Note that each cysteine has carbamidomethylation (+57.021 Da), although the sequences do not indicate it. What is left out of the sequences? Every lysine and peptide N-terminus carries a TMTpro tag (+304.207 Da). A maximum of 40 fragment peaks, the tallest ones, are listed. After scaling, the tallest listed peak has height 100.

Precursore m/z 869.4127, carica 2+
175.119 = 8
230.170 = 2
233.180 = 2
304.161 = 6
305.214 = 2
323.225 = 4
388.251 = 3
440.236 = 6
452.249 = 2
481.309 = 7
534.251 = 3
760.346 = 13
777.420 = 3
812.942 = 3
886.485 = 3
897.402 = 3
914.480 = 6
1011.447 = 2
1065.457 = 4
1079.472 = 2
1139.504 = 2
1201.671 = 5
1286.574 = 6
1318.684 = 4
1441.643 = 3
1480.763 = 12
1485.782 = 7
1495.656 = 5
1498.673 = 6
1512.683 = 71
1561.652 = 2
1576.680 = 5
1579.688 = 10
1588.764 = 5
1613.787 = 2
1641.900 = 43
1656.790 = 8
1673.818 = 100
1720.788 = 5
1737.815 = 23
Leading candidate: M(+15.99)FQNHPETQ(+0.98)ER [strong, 90%]
PTMs: oxidation on M1 and deamidation on Q9
Monoisotopic mass: 1736.8113 Da
Backbone bonds with an ion: 8 of 10
Observed mass: 1736.811 Da
Ions assigned: 1737.815 = prec; 760.346 = y6; 175.119 = y1; 1286.574 = y10; 304.161 = y2; 914.480 = b5-CH4SO; 534.251 = y4; 777.420 = b4-CH4SO; 897.402 = y7; 1011.447 = y8; 1139.504 = y9; 452.249 = b1; 305.214 = cleaved tag

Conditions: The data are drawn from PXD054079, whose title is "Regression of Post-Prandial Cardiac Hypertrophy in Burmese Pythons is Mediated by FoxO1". The sample was prepared from Python bivittatus. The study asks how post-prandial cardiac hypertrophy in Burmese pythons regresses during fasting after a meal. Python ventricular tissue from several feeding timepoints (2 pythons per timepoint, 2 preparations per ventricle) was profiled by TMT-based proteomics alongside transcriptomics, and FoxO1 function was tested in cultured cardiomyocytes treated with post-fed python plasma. Sample details: material: heart ventricle tissue; mixed: pooled feeding timepoints (TMT multiplex). Digestion enzyme: trypsin. Recorded on Q Exactive HF-X. The software merged each recognised isotope cluster into one peak at charge 1.